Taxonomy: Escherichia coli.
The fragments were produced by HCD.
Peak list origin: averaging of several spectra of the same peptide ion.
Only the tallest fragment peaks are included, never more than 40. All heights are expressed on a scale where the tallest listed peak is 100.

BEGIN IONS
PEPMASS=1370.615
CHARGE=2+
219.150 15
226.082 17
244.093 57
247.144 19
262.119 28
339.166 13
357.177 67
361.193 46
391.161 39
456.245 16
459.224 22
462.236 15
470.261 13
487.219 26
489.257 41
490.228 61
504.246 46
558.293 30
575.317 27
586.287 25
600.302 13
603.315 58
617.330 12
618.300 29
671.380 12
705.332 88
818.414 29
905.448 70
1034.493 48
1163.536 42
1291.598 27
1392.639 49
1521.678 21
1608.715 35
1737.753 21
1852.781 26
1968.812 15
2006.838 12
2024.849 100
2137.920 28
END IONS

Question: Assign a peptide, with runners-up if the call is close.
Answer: VFNELIGDDESETQEESLSEQWR
Reliability: 0.99

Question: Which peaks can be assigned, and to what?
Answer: 219.150 (a2), 226.082 (int NE-H2O), 244.093 (int NE), 247.144 (b2), 262.119 (int FN), 339.166 (int NEL-H2O), 357.177 (int NEL), 391.161 (int FNE), 462.236 (a4), 470.261 (int NELI), 489.257 (y3), 490.228 (b4), 504.246 (int FNEL), 575.317 (a5), 586.287 (b5-NH3), 603.315 (b5), 618.300 (y4), 705.332 (y5), 818.414 (y6), 905.448 (y7), 1034.493 (y8), 1163.536 (y9), 1291.598 (y10), 1392.639 (y11), 1521.678 (y12), 1608.715 (y13), 1737.753 (y14), 1852.781 (y15), 2006.838 (y17-H2O), 2024.849 (y17), 2137.920 (y18)

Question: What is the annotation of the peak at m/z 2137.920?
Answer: At m/z 2137.920 the ion is y18, which denotes the last 18 residues (IGDDESETQEESLSEQWR), charge 1+.

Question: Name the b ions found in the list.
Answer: b2, b4 and b5.

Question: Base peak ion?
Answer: The identity of the m/z 2024.849 peak is y17: the last 17 residues (GDDESETQEESLSEQWR), charge 1+.

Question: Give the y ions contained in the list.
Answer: y3, y4, y5, y6, y7, y8, y9, y10, y11, y12, y13, y14, y15, y17 and y18.